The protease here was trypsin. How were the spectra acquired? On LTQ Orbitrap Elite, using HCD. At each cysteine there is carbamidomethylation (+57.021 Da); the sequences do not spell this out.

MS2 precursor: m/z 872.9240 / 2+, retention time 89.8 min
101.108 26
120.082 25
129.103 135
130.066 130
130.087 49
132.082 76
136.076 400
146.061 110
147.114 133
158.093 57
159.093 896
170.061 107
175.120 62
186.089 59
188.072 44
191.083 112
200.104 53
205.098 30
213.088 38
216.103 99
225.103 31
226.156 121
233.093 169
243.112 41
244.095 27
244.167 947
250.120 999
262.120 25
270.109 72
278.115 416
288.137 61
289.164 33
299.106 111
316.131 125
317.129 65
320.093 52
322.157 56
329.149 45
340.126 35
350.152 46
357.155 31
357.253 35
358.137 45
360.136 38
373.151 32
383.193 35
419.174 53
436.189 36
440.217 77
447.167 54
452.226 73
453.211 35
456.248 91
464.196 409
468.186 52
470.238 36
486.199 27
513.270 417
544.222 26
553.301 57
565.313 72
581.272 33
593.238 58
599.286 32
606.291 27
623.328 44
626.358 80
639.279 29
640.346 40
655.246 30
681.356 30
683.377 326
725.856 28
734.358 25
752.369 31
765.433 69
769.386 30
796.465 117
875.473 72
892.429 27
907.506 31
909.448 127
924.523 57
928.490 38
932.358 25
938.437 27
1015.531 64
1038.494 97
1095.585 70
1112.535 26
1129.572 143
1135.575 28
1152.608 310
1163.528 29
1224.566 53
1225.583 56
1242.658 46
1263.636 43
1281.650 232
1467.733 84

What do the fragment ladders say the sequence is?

The precursor, m/z 872.9240 with charge state 2+, has neutral mass 1743.833 Da.

With water plus a proton (19.018) as the starting point, the y ladder from the C-terminus reads:
y1 147.114: +128.096 = K
y2 244.167: +97.053 = P
y4 456.248: +212.081 = a gap consistent with D + P
y5 513.270: +57.022 = G
y6 626.358: +113.088 = L/I
y7 683.377: +57.019 = G
y8 796.465: +113.088 = L/I
y9 924.523: +128.058 = Q
y11 1095.585: +171.062 = a gap consistent with G + N
y12 1152.608: +57.023 = G
y13 1281.650: +129.042 = E
y14 1467.733: +186.083 = W
Mass difference, last y ion to MH+: 277.11 = a gap consistent with N + Y

b series, N-terminal residue first, counted from a proton (1.007):
b2 278.115: +277.108 = a gap consistent with N + Y
b3 464.196: +186.081 = W
b4 593.238: +129.042 = E

That gives (277.108 Da)WEG(171.062 Da)QLGLG(212.081 Da)PK; these steps do not settle the rest. L stands for leucine or isoleucine, which have the same mass.

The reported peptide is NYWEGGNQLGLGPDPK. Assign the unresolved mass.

277.108 = NY (calculated 277.106)
171.062 = GN (calculated 171.064)
212.081 = PD (calculated 212.080)
The peptide's calculated mass is 1743.822 Da.

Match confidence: confident, 99%
Peak identities:
101.108: imm(K)
129.103: y1-H2O
130.087: y1-NH3
136.076: imm(Y)
147.114: y1
159.093: imm(W)
213.088: internal PD
226.156: y2-H2O
243.112: internal NQ
244.095: internal EGG
244.167: y2
250.120: a2
270.109: internal GPD
278.115: b2
288.137: internal WE-CO
316.131: internal WE
322.157: internal YW-CO
350.152: internal YW
357.155: internal GGNQ
358.137: internal EGGN
373.151: internal WEG
383.193: internal LGPD
447.167: b3-NH3
456.248: y4
464.196: b3
513.270: y5
593.238: b4
626.358: y6
683.377: y7
725.856: y14-NH3^2
796.465: y8
924.523: y9
932.358: b8-NH3
1095.585: y11
1135.575: y12-NH3
1152.608: y12
1263.636: y13-H2O
1281.650: y13
1467.733: y14